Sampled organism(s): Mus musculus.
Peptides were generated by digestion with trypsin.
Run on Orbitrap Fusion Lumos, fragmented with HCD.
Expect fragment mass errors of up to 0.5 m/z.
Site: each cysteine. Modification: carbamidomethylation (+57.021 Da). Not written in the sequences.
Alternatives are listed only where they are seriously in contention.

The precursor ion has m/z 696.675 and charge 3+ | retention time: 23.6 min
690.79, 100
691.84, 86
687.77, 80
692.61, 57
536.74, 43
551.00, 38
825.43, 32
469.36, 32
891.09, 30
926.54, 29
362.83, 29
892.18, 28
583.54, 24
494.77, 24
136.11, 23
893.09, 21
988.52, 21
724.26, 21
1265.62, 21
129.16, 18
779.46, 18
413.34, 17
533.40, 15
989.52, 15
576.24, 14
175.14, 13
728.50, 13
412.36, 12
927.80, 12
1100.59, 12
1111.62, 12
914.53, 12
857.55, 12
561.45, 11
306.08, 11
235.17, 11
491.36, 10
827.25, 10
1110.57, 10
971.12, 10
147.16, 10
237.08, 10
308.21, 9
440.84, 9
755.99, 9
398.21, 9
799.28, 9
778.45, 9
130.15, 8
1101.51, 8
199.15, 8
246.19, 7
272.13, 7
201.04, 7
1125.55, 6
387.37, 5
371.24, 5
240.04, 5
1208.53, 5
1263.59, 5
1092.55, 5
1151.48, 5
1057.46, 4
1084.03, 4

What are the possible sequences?
TIRTHDVGGYYYEKTER, confident

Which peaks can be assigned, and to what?
136.11: imm. Y
175.14: y1
362.83: b6^2
371.24: b3
387.37: y3-H2O
412.36: b7^2
413.34: y6^2
440.84: b8^2
469.36: b9^2
494.77: y7^2
533.40: y4
551.00: b10^2
576.24: y8^2
690.79: precursor-H2O^3
778.45: b13^2
825.43: y6
988.52: y7
989.52: y7+i
1100.59: b10
1101.51: b10+i
1151.48: y8
1208.53: y9
1263.59: b11
1265.62: y10

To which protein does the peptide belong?
Microtubule-associated protein 1B (Map1b, P14873), residues 1891 to 1907.

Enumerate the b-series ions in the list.
b3, b6, b7, b8, b9, b10, b11 and b13.

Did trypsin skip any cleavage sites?
2 skipped, after R3 and K14.